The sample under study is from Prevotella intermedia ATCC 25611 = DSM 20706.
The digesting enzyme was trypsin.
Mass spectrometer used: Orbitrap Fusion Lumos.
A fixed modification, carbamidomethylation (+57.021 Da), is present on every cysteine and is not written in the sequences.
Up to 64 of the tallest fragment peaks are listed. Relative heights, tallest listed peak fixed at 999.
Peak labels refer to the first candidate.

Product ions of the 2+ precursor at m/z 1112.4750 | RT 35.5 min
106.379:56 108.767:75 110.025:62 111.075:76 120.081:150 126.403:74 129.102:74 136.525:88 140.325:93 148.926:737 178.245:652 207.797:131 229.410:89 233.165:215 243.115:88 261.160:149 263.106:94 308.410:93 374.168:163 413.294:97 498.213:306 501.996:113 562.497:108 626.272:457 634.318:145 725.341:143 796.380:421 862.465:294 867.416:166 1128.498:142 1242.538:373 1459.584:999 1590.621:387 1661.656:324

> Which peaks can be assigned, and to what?
498.21 [y3], 626.27 [y4], 725.34 [y5], 796.38 [y6], 867.42 [y7], 1128.50 [y9], 1242.54 [y10], 1459.58 [y12], 1590.62 [y13], 1661.66 [y14], 261.16 [b2], 634.32 [b6], 233.17 [a2], 374.17 [internal-STNA], 120.08 [immonium F]

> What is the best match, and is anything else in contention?
FLSTNAMGCNCTAAVQCYR
How sure: high

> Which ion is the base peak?
At m/z 1459.584 the ion is y12, which denotes the last 12 residues (GCNCTAAVQCYR), charge 1+.